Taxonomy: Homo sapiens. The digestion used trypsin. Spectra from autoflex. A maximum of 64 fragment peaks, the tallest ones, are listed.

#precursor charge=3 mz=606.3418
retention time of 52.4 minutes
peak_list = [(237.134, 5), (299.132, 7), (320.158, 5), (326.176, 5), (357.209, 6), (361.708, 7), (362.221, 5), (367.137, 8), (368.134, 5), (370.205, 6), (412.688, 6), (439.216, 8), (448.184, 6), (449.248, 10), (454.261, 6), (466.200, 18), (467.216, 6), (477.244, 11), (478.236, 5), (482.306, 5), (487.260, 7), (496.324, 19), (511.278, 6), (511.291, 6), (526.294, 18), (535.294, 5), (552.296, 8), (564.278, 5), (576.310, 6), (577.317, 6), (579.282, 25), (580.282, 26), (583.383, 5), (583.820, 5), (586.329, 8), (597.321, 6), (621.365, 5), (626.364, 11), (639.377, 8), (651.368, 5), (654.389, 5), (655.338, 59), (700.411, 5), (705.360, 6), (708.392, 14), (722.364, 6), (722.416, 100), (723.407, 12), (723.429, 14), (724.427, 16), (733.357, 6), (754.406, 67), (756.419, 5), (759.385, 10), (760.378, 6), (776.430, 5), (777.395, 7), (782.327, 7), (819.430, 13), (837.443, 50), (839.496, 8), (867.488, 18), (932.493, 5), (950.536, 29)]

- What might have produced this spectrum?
  DLKPSNVLLDPELHVK
Est. probability: 99%
Also possible: nothing close

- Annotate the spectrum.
  722.42 (y6), 754.41 (b7), 655.34 (b6), 837.44 (y7), 950.54 (y8), 496.32 (y4), 867.49 (b8), 819.43 (y7-H2O), 477.24 (int PELH), 839.50 (a8), 361.71 (y6++), 299.13 (int PSN), 454.26 (b4), 357.21 (b3), 576.31 (int PELHV), 237.13 (int HV)